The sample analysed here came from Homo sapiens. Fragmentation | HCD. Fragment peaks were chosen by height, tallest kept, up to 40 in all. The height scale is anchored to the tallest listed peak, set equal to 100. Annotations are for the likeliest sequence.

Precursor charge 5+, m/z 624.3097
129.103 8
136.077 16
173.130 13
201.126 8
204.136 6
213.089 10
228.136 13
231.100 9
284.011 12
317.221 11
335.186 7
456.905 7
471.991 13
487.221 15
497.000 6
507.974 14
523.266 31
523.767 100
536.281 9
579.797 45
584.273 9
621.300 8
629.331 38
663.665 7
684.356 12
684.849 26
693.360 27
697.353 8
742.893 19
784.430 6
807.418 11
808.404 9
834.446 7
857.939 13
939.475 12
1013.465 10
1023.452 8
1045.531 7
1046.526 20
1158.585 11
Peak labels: 129.10 [y1-H2O]; 136.08 [immonium Y]; 204.14 [y2]; 213.09 [internal TE-H2O]; 228.14 [internal LN]; 231.10 [internal TE]; 317.22 [y3]; 487.22 [b4]; 536.28 [y10^2]; 579.80 [y11^2]; 584.27 [b5]; 629.33 [y12^2]; 684.36 [y13-H2O^2]; 684.85 [y13-NH3^2]; 693.36 [y13^2]; 697.35 [b6]; 742.89 [y14^2]; 807.42 [y15^2]; 857.94 [y16^2]; 939.48 [y17^2]; 1013.47 [b9]; 1158.59 [y11]
Best hit: DNKEPLNSDVQYTEVQVSSAESHKDLGK (confident, 99%)
PTMs: none | Error: +7.1 ppm | Share of listed intensity explained: 55% | Cleavages seen: 14 of 27 | Source protein: Platelet endothelial cell adhesion molecule (PECAM1, P16284) | Position in protein: 679-706 | Taxon: Homo sapiens | Measured neutral mass: 3116.512 Da